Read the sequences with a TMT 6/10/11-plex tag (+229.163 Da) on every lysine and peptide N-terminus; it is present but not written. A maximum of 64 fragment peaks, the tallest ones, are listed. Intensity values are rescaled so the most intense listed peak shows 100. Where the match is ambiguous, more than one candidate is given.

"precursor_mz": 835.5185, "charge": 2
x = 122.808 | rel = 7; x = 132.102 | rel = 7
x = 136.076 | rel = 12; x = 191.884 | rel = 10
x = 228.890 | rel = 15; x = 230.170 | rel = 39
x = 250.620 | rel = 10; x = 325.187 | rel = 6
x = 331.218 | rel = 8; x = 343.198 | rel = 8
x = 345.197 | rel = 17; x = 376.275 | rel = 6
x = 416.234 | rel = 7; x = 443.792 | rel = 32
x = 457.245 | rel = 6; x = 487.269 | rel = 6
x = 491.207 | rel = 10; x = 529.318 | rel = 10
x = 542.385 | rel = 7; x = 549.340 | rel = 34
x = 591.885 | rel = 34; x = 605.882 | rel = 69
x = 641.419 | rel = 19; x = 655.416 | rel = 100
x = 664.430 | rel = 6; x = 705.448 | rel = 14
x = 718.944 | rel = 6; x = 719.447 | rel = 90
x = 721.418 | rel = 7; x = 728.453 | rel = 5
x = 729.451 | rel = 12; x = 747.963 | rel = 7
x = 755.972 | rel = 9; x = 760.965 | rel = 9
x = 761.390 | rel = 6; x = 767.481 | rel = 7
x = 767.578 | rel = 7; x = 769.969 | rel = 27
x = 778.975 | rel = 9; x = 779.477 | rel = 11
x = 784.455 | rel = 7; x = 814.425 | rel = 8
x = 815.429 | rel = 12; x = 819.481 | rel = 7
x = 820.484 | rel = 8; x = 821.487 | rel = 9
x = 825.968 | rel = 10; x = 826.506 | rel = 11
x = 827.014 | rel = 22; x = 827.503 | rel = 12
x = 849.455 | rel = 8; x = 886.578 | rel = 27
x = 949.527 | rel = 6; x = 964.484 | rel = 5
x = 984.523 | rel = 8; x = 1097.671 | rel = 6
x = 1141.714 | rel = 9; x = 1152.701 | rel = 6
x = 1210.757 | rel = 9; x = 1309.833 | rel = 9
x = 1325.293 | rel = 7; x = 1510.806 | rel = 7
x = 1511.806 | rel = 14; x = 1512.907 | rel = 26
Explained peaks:
132.102,y1
230.170,cleaved tag
325.187,int. PNL
343.198,y3-H2O
345.197,b1
416.234,b2
529.318,b3
542.385,int. ALK
549.340,b6 2+
605.882,b7 2+
655.416,b8 2+
719.447,b9 2+
760.965,b10-H2O 2+
769.969,b10 2+
784.455,y7
826.506,precursor-H2O 2+
886.578,b4
1097.671,b6
1141.714,y8
1210.757,b7
1309.833,b8
Candidate: DALKPNLVQTL
Probability correct: 99%
PTMs: only the fixed ones | Monoisotopic mass: 1669.0180 Da | Error: +2.7 ppm | Protein match: Formate--tetrahydrofolate ligase (fhs, A0AAP8J335) | Residues: 252-262 | Taxon: Lacticaseibacillus rhamnosus | Neutral mass: 1669.022 Da | Termini: one end was not made by the enzyme

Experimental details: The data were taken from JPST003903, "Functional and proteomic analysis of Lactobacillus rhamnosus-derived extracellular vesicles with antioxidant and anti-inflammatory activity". The analysed material came from Lacticaseibacillus rhamnosus. The study compares the proteomes of naturally secreted extracellular vesicles (EVs) and artificially generated cell-derived vesicles (CDVs) from a water kefir isolate of Lactobacillus rhamnosus. The vesicle types were also compared in antioxidant and anti-inflammatory cell assays. Six samples were TMT 6-plex labelled and pooled into one LC-MS/MS run. The sample: strain: BS-Pro-8 (KCTC 15876BP); material: bacterial vesicles (extracellular vesicles and cell-derived vesicles, pooled); method: TMT 6-plex, nano-LC C18, Orbitrap Exploris 480; tmt channels: extracellular vesicles and cell-derived vesicles. The peptides come from proteins digested with trypsin. Fragmentation used: HCD.